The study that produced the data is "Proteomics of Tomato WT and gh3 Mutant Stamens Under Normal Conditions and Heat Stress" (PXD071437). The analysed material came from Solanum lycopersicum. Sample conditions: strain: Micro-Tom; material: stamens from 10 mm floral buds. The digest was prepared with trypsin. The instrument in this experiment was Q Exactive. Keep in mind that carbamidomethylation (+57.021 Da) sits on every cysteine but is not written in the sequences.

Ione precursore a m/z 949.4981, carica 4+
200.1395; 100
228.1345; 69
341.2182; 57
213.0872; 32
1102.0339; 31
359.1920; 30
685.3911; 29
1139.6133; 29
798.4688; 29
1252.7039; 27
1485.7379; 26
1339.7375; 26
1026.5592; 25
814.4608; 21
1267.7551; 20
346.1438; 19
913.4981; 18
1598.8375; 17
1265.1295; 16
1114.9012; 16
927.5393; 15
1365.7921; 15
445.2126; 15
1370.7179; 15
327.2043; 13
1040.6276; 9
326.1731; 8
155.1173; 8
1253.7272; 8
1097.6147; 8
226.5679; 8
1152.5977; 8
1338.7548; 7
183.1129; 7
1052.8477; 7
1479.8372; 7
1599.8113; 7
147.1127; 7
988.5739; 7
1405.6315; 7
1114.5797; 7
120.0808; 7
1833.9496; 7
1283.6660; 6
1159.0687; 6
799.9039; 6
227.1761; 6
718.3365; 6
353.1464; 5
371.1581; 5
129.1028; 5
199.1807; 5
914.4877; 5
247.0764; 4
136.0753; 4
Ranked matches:
1. NILISVGGRPFIPDIPGSEYAIDSDAALDLPTKPDK (prob. 0.90)
Explained intensity: 62%; Bonds covered: 16 of 35; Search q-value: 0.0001; Residues the ladder does not order: N1-I2, S5-I12, P13-D14, P16-A21, D25-A26, A27-L28, P31-K33, P34-D35
Fragment matches: 147.1127 [y1] | 359.1920 [y3] | 685.3911 [y6] | 798.4688 [y7] | 913.4981 [y8] | 1097.6147 [y10] | 1283.6660 [y12] | 1370.7179 [y13] | 1485.7379 [y14] | 1598.8375 [y15] | 799.9039 [y15^2] | 1102.0339 [y21^2] | 1114.5797 [y32^3] | 228.1345 [b2] | 341.2182 [b3] | 1267.7551 [b12] | 1479.8372 [b14] | 129.1028 [y1-H2O] | 200.1395 [a2] | 199.1807 [internal IL-CO] | 213.0872 [internal PD] | 227.1761 [internal IL] | 326.1731 [internal IPD] | 327.2043 [internal PTK] | 371.1581 [internal PGSE] | 120.0808 [imm(F)] | 136.0753 [imm(Y)]